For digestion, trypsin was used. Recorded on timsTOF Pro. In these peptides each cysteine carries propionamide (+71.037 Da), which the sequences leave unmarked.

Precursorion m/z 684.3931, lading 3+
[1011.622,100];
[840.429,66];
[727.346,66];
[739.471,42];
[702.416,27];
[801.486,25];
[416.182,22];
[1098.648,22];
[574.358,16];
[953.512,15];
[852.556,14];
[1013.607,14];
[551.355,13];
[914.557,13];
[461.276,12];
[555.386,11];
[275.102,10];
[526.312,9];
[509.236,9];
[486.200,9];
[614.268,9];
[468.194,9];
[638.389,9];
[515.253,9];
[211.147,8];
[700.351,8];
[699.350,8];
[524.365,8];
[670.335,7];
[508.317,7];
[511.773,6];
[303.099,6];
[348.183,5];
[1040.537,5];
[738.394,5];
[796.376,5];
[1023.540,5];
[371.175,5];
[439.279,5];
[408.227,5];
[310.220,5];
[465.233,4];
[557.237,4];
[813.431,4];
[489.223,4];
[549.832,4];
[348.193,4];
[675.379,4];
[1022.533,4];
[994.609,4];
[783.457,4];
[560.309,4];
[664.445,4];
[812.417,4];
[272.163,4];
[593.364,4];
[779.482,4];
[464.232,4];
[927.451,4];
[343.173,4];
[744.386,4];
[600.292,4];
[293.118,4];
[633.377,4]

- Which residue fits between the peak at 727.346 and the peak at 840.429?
  The gap is 113.083, which matches leucine or isoleucine (L/I), residue mass 113.084.

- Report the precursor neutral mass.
  2050.157 Da, found by subtracting 1.00728 from the m/z and multiplying the difference by 3.

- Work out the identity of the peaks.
  y3 at 348.183; y4 at 461.276; y5 at 574.358; y6 at 702.416; y7 at 801.486; y8 at 914.557; y9 at 1011.622; y10 at 1098.648; y10++ at 549.832; b2 at 211.147; b6 at 670.335; b7 at 727.346; b8 at 840.429; b9 at 953.512; b10 at 1040.537; y7-H2O at 783.457; y9-NH3 at 994.609; b10-H2O at 1022.533; a7 at 699.350; int(PCV) at 371.175; int(PCVD) at 486.200; int(PLVQL) at 551.355; int(PCVDA) at 557.237; int(PLVQLL) at 664.445; b10-H2O iso1 at 1023.540

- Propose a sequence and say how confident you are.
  {"IPCVDAGLISPLVQLLNSK": "secure, 99%"}

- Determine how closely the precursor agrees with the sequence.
  The expected m/z is 684.3905, making the error +3.8 ppm.

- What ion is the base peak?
  You are looking at y9 at m/z 1011.622, which corresponds to the last 9 residues (PLVQLLNSK), charge 1+.